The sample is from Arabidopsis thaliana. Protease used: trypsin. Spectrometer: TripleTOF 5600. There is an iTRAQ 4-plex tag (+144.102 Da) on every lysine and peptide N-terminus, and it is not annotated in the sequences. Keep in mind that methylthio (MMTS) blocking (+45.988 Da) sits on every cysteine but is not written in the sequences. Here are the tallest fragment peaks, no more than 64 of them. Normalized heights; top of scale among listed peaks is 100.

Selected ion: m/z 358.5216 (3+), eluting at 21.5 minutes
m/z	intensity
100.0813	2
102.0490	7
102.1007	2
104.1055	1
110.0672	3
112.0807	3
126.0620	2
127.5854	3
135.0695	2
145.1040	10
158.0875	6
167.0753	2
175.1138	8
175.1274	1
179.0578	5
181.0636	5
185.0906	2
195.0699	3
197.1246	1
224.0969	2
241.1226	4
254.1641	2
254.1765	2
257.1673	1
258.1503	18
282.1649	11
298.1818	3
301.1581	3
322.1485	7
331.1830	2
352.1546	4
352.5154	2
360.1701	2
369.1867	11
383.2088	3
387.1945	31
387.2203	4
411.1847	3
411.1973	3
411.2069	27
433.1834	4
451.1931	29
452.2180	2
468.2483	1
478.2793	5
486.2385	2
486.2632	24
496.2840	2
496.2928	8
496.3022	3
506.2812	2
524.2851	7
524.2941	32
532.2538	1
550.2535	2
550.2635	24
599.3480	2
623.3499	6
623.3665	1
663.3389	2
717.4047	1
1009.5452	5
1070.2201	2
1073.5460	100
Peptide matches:
* HELVEM(ox)R (prob. 99%)
Modified residues: oxidation on M6; Chemical formula: C42[13C]3H76N13[15N]O14S; Precursor mass error: -2.6 ppm; Explained intensity: 64%; Cleavages seen: 5 of 6; Order not shown by the fragments: M6-R7
Ion assignments: [(322.1485, "y2+"), (451.1931, "y3+"), (550.2635, "y4+"), (663.3389, "y5+"), (282.1649, "b1+"), (411.2069, "b2+"), (524.2941, "b3+"), (623.3665, "b4+"), (387.1945, "y3-CH4SO+"), (433.1834, "y3-H2O+"), (486.2632, "y4-CH4SO+"), (532.2538, "y4-H2O+"), (599.3480, "y5-CH4SO+"), (506.2812, "b3-H2O+"), (254.1765, "a1+"), (383.2088, "a2+"), (496.3022, "a3+"), (352.5154, "prec-H2O+++"), (1073.5460, "prec+")]